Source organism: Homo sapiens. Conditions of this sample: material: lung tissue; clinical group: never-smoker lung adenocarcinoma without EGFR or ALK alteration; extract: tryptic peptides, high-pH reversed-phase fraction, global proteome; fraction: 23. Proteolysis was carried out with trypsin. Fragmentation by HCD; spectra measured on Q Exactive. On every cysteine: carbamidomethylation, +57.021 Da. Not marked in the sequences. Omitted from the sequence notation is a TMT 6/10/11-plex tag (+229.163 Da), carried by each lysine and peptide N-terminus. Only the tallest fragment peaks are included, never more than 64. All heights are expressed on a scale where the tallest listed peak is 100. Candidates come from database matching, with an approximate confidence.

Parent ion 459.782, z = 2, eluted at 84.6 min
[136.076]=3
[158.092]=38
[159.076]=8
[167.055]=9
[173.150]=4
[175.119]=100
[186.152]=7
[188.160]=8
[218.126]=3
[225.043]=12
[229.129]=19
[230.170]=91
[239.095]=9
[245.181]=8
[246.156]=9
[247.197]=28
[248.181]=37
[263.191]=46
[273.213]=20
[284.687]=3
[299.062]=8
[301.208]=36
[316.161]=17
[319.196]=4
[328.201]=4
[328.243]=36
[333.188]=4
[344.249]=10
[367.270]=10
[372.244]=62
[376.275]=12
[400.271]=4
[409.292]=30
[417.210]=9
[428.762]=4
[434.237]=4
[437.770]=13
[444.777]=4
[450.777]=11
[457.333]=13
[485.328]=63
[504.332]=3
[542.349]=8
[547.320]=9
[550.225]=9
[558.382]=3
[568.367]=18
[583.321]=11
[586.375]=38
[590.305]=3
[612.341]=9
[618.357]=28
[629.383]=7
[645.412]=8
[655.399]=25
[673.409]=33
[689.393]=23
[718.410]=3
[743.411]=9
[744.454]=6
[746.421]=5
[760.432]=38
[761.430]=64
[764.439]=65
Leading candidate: AALTSAR (prob. 99%)
Elemental formula: C36[13C]4H72N11[15N]O12; Calculated monoisotopic mass: 917.5497 Da; Explained intensity: 54%; Bonds covered: 6 of 6; Source protein: 26S proteasome non-ATPase regulatory subunit 11 (PSMD11, O00231); Protein positions: 188-194; Taxon: Homo sapiens; Precursor neutral mass: 917.549 Da; Order not shown by the fragments: none
Labelled peaks: y1-NH3 at 158.09, int SA at 159.08, y1 at 175.12, y2-NH3 at 229.13, intact tag at 230.17, y2 at 246.16, a1 at 273.21, b1 at 301.21, y3-NH3 at 316.16, y3 at 333.19, a2 at 344.25, b2 at 372.24, y4-NH3 at 417.21, y4 at 434.24, parent-H2O²⁺ at 450.78, a3 at 457.33, b3 at 485.33, y5 at 547.32, a4 at 558.38, b4-H2O at 568.37, b4 at 586.38, y6 at 618.36, a5 at 645.41, b5-H2O at 655.40, b5 at 673.41